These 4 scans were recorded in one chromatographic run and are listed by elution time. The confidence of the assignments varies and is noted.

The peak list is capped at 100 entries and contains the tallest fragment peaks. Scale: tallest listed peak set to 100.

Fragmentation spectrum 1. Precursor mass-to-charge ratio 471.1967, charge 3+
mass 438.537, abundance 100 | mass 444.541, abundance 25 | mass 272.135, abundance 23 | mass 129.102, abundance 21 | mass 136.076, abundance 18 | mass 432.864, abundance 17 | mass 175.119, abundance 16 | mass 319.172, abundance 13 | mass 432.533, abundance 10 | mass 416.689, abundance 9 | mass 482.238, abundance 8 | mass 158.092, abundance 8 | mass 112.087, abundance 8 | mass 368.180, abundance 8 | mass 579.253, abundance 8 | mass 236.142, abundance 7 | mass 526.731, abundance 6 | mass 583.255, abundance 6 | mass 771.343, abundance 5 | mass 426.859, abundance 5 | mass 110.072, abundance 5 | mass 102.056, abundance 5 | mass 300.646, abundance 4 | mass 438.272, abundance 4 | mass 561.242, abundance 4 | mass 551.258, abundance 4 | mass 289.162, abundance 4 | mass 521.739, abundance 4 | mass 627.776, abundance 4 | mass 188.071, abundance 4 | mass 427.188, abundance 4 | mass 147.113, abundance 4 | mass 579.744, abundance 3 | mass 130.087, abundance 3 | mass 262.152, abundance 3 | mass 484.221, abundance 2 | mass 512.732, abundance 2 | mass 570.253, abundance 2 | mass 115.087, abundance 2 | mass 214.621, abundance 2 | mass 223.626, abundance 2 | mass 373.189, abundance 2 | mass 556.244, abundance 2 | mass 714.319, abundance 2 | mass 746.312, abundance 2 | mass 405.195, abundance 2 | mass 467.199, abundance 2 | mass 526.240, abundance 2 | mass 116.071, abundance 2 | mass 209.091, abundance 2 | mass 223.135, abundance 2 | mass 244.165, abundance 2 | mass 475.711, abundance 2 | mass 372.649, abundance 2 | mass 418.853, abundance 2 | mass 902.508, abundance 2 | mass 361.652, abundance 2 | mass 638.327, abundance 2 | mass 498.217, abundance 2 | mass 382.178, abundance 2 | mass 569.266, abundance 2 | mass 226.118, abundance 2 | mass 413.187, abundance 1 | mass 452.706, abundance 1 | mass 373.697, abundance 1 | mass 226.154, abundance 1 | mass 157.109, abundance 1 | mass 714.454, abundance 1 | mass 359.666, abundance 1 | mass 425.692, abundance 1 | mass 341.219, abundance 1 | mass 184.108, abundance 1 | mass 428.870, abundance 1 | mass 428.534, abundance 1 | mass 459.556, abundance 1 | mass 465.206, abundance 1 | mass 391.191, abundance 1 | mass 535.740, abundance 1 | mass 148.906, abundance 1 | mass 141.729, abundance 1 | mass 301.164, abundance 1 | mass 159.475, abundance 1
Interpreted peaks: {"Imm-R-NH3": 112.087, "Imm-Y": 136.076, "y(1)-H2O": 157.109, "y(1)-NH3": 158.092, "y(1)": 175.119, "b(3)++": 214.621, "y(2)": 262.152, "b(2)": 272.135, "b(5)++": 300.646, "y(3)-H2O": 301.164, "y(3)": 319.172, "b(6)++": 382.178, "b(7)-H3PO4++": 416.689, "precursor-H3PO4+++": 438.537, "y(4)-NH3": 465.206, "y(4)": 482.238, "b(8)-H3PO4++": 498.217, "y(9)-H3PO4++": 521.739, "b(4)-NH3": 526.240, "b(9)-H3PO4++": 526.731, "y(5)-H3PO4": 551.258, "y(10)-H3PO4++": 579.253, "b(5)-NH3": 583.255, "y(6)-H3PO4": 714.319, "y(7)-H3PO4": 771.343}
Peptide: RDRDGYS(+79.97)YGSR
Chance of being right: 99%
Competing matches: n/a
Mods: phosphorylation on S7; Formula: C54H83N20O23P; Precursor error: +0.4 ppm; Observed mass: 1410.568 Da

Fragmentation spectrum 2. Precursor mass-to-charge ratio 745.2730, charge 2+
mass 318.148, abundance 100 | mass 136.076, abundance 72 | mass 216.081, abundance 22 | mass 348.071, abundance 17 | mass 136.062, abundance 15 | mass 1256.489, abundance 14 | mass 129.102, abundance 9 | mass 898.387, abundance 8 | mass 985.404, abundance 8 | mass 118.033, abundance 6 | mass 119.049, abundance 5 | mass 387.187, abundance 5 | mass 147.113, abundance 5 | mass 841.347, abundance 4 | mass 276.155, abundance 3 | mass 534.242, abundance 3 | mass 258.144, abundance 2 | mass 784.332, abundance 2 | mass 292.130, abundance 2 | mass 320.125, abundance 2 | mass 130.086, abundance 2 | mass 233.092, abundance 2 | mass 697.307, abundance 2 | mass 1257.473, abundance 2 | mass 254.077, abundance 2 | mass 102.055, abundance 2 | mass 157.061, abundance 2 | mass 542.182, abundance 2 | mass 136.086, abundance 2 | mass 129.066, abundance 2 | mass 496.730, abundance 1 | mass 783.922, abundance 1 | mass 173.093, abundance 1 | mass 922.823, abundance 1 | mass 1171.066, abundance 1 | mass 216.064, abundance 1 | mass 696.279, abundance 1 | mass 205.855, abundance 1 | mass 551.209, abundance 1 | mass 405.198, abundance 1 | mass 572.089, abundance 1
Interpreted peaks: {"Imm-E": 102.055, "y(1)-H2O": 129.102, "y(1)-NH3": 130.086, "Imm-Y": 136.076, "y(1)": 147.113, "b(2)-H3PO4": 233.092, "y(2)-H2O": 258.144, "y(2)": 276.155, "b(3)-H3PO4": 320.125, "y(3)-H2O": 387.187, "y(3)": 405.198, "y(4)": 534.242, "b(6)-H3PO4": 551.209, "precursor-H3PO4++": 696.279, "y(5)": 697.307, "y(6)": 784.332, "y(7)": 841.347, "y(8)": 898.387, "y(9)": 985.404}
Peptide: YS(+79.97)SSSGGSYEEEK
Chance of being right: 55%
Competing matches: YSS(+79.97)SSGGSYEEEK - 25%; YSSS(+79.97)SGGSYEEEK - 15%
Observed mass: 1488.531 Da

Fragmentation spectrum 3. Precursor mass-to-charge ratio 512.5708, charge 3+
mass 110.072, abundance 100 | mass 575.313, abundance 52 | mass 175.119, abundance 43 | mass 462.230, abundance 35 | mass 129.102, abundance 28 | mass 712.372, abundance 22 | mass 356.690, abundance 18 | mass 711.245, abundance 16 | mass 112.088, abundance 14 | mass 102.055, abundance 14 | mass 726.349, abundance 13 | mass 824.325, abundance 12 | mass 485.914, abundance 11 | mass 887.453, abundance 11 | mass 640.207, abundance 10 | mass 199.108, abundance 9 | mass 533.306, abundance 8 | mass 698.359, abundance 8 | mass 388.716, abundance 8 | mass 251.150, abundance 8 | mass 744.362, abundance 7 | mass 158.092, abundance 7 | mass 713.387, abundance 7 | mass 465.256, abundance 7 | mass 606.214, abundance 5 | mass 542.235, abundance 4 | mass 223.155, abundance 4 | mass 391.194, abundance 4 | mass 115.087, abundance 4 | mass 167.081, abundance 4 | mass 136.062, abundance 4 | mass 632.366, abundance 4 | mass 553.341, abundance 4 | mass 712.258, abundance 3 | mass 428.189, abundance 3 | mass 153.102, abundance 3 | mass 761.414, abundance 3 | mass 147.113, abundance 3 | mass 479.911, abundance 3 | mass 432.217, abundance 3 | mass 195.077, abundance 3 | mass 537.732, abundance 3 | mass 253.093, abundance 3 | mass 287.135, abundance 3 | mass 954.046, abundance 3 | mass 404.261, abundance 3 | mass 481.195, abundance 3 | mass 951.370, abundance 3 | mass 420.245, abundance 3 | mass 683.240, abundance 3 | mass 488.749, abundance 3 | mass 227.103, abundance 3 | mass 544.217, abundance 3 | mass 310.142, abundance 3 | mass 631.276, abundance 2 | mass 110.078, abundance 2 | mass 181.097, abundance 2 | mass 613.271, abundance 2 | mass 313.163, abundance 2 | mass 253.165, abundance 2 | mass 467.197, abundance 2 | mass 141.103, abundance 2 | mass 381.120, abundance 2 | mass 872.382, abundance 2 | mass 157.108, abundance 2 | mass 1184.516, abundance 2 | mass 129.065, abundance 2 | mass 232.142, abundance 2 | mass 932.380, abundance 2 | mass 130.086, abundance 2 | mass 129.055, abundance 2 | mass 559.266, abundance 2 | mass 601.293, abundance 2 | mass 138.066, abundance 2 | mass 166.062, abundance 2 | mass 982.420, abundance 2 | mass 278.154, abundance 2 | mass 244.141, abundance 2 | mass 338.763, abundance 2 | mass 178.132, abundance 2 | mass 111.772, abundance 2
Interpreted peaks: {"Imm-E": 102.055, "Imm-H": 110.072, "Imm-R-NH3": 112.088, "y(1)-H2O": 157.108, "y(1)-NH3": 158.092, "y(1)": 175.119, "internal LH-CO": 223.155, "b(2)": 244.141, "internal LH": 251.150, "y(2)-NH3": 287.135, "b(3)-H3PO4": 313.163, "y(6)++": 356.690, "y(3)": 391.194, "b(4)-H3PO4": 428.189, "y(4)": 462.230, "precursor-H3PO4+++": 479.911, "b(8)++": 481.195, "b(9)-H3PO4++": 488.749, "b(9)++": 537.732, "b(5)-H3PO4": 542.235, "y(5)": 575.313, "b(6)-H3PO4": 613.271, "b(5)": 640.207, "b(6)": 711.245, "y(6)": 712.372, "b(7)-H3PO4": 726.349, "b(7)": 824.325}
Peptide: SRS(+79.97)DNALHLASER
Chance of being right: 95%
Competing matches: S(+79.97)RSDNALHLASER - 5%
Mods: phosphorylation on S3; Formula: C58H99N22O25P; Precursor error: +1.1 ppm; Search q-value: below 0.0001; Observed mass: 1534.691 Da

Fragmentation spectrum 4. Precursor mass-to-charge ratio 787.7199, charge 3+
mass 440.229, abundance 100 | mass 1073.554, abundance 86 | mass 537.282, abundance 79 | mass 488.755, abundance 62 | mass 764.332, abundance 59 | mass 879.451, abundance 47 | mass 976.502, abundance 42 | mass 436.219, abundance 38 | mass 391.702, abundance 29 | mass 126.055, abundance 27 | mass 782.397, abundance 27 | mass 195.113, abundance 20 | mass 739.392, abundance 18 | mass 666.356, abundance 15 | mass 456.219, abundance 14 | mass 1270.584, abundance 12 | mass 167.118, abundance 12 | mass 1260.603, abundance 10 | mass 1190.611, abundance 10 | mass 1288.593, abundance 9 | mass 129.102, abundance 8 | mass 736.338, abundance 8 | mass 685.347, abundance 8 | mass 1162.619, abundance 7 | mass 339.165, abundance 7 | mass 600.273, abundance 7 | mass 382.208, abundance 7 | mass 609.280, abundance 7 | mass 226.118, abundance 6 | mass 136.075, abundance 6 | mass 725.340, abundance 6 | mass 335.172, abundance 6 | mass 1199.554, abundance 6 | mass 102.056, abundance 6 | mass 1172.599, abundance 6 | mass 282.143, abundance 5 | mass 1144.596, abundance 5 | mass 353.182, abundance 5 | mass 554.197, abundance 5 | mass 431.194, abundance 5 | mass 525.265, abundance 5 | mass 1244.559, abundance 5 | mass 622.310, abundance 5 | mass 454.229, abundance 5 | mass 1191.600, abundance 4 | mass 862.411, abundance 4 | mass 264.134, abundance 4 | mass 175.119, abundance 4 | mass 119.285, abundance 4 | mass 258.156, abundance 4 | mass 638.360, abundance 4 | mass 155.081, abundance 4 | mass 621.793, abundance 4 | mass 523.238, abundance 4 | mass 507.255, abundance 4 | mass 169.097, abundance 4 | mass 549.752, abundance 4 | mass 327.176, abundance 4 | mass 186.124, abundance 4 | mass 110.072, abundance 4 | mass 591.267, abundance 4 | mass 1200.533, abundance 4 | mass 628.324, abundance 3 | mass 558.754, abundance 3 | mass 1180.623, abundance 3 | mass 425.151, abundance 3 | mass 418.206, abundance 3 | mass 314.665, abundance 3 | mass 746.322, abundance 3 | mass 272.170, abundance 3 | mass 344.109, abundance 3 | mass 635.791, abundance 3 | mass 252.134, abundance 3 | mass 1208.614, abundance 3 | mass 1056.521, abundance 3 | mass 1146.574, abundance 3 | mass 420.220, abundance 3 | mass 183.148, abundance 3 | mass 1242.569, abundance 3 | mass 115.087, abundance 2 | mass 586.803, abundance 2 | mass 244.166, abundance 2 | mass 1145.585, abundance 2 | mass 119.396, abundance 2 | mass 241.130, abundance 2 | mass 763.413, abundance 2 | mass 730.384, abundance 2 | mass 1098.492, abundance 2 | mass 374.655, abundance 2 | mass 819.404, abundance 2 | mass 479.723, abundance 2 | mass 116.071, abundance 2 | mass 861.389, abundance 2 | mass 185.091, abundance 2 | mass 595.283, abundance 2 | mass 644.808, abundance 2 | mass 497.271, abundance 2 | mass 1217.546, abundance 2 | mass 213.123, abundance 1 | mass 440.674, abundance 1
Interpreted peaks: {"Imm-E": 102.056, "internal PG": 155.081, "internal PP-CO": 167.118, "internal AP": 169.097, "y(1)": 175.119, "internal PS": 185.091, "internal PP": 195.113, "internal QP": 226.118, "b(2)-NH3": 241.130, "internal PPG": 252.134, "b(2)": 258.156, "internal PPS-H2O": 264.134, "y(2)": 272.170, "internal PPS": 282.143, "y(5)++": 314.665, "b(3)-H3PO4": 327.176, "internal PPSA": 353.182, "b(7)-H3PO4++": 382.208, "y(7)++": 391.702, "b(3)": 425.151, "b(7)++": 431.194, "y(8)++": 440.229, "internal PPSAT": 454.229, "b(4)-H3PO4": 456.219, "b(8)++": 479.723, "y(9)++": 488.755, "b(9)++": 523.238, "internal PPSATA": 525.265, "y(10)++": 537.282, "b(10)-H2O++": 549.752, "b(4)": 554.197, "b(10)++": 558.754, "b(11)-H2O++": 600.273, "b(11)++": 609.280, "y(5)": 628.324, "b(12)-H2O++": 635.791, "b(6)-H3PO4": 666.356, "y(6)": 685.347, "a(6)": 736.338, "b(6)-H2O": 746.322, "b(7)-H3PO4": 763.413, "b(6)": 764.332, "y(7)": 782.397, "b(7)": 861.389, "y(8)": 879.451, "y(9)": 976.502, "y(10)-NH3": 1056.521, "y(10)": 1073.554, "b(10)-H2O": 1098.492, "y(11)": 1144.596, "b(12)-H3PO4": 1190.611, "b(11)-H2O": 1199.554, "b(11)-NH3": 1200.533, "b(11)": 1217.546, "a(12)": 1260.603, "b(12)-H2O": 1270.584, "b(12)": 1288.593}
Peptide: TRS(+79.97)EPLPPSATAPPPPGPMQPR
Chance of being right: 98%
Competing matches: n/a
Mods: phosphorylation on S3; Formula: C100H162N29O33PS; Precursor error: +1.3 ppm; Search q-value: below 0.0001; Observed mass: 2360.138 Da

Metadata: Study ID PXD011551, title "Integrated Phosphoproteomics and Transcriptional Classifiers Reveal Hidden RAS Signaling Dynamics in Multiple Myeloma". Species: Homo sapiens. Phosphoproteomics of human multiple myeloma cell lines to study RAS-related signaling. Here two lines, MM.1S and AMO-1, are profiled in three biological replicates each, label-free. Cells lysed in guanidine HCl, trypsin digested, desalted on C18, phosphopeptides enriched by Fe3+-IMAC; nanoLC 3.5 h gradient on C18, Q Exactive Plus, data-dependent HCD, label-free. Proteins were subjected to digestion with trypsin. Instrument: Q Exactive Plus, HCD.